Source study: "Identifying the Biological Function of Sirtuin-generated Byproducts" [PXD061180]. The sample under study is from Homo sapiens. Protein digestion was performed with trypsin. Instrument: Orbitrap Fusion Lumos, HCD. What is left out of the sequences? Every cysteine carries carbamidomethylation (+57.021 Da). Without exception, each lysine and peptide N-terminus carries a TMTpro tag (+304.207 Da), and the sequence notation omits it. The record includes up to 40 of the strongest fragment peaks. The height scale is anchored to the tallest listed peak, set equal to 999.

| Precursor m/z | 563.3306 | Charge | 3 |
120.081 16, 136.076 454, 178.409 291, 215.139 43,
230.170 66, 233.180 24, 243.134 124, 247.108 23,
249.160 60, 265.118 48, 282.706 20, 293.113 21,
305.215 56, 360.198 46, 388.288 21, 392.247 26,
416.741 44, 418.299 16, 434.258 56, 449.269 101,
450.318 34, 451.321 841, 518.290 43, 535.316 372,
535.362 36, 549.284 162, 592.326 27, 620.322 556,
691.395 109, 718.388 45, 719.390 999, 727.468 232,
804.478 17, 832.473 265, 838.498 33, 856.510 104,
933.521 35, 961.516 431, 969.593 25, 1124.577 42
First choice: EDAVLEYLK - secure, 99%
Mods: only the fixed ones
Elemental formula: C65[13C]14H128N12[15N]4O23
Monoisotopic mass: 1686.9689 Da
Precursor mass error: +0.6 ppm
Bonds covered: 8 of 8
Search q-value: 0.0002
Source protein: Moesin (MSN, P26038)
Taxon: Homo sapiens
Fragment matches: 451.321 [y1] | 282.706 [y2 2+] | 727.468 [y3] | 856.510 [y4] | 969.593 [y5] | 434.258 [b1] | 549.284 [b2] | 620.322 [b3] | 719.390 [b4] | 832.473 [b5] | 961.516 [b6] | 1124.577 [b7] | 838.498 [y4-H2O] | 592.326 [a3] | 691.395 [a4] | 804.478 [a5] | 933.521 [a6] | 215.139 [internal LE-CO] | 243.134 [internal LE] | 265.118 [internal EY-CO] | 293.113 [internal EY] | 136.076 [immonium Y] | 305.215 [cleaved tag]